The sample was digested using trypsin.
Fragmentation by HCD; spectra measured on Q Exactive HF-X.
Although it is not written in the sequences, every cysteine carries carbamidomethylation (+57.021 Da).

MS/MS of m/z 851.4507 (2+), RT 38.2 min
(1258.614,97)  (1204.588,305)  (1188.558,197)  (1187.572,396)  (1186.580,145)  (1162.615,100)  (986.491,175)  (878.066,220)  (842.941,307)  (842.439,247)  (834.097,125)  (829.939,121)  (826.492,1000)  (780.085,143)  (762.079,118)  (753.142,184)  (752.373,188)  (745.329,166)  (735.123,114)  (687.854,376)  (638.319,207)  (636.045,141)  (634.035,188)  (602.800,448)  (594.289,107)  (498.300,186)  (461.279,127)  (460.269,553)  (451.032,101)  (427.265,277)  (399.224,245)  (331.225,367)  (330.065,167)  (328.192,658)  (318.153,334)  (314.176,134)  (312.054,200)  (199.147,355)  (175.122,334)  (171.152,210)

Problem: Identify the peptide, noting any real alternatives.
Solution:
#1 VVEVAPCATLSDERR [secure, 99%]

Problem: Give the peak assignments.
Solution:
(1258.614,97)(y11-NH3)  (1204.588,305)(y10)  (1188.558,197)(?)  (1187.572,396)(y10-NH3)  (1186.580,145)(y10-H2O)  (1162.615,100)(?)  (986.491,175)(?)  (878.066,220)(?)  (842.941,307)(parent-H2O++ iso1)  (842.439,247)(parent-H2O++)  (834.097,125)(?)  (829.939,121)(?)  (826.492,1000)(?)  (780.085,143)(?)  (762.079,118)(?)  (753.142,184)(?)  (752.373,188)(y13++)  (745.329,166)(?)  (735.123,114)(?)  (687.854,376)(y12++)  (638.319,207)(y11++)  (636.045,141)(?)  (634.035,188)(?)  (602.800,448)(y10++)  (594.289,107)(y10-NH3++)  (498.300,186)(b5)  (461.279,127)(?)  (460.269,553)(y3)  (451.032,101)(?)  (427.265,277)(b4)  (399.224,245)(?)  (331.225,367)(y2)  (330.065,167)(?)  (328.192,658)(b3)  (318.153,334)(?)  (314.176,134)(?)  (312.054,200)(?)  (199.147,355)(b2)  (175.122,334)(y1)  (171.152,210)(a2)